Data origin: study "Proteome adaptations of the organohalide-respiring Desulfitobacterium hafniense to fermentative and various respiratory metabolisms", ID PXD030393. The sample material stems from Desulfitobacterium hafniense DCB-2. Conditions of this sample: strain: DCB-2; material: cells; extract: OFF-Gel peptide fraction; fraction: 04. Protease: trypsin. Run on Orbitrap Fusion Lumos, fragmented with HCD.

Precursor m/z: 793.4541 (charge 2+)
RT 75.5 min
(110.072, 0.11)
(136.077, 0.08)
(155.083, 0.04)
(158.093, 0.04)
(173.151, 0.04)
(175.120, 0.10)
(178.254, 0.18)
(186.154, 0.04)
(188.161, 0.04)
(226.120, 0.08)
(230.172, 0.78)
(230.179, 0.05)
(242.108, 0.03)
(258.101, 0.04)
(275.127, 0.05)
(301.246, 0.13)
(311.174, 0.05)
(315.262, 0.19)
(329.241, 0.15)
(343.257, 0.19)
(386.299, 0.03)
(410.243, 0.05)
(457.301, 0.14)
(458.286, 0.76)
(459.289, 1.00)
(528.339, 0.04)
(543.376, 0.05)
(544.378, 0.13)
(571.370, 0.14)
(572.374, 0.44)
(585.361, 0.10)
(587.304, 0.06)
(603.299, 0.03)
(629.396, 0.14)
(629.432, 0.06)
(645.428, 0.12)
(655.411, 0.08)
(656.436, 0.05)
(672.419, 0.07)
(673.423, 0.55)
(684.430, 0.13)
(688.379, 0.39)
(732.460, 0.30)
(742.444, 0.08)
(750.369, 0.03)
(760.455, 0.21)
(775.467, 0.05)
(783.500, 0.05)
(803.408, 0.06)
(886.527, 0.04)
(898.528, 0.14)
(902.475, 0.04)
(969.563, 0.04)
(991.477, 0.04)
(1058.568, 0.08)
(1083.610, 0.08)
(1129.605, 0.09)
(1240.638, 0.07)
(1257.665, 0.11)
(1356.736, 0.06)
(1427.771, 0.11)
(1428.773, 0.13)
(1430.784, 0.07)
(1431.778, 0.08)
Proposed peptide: (tmt)-VQAGVVDANLGSAR
Assignment confidence: 50%
Also possible: (tmt)-VQAGVVDANIGSAR (prob. 50%)
I/L variants: identical fragment masses.
Neutral mass: 1584.894 Da
Peaks accounted for, assuming the first:
  158.093 y1-NH3
  175.120 y1
  230.172 tag ion
  301.246 a1
  329.241 b1
  457.301 b2
  528.339 b3
  585.361 b4
  656.436 a5
  684.430 b5
  688.379 y7
  783.500 b6
  803.408 y8
  898.528 b7
  902.475 y9
  969.563 b8
  1058.568 y11
  1083.610 b9
  1129.605 y12
  1240.638 y13-NH3
  1257.665 y13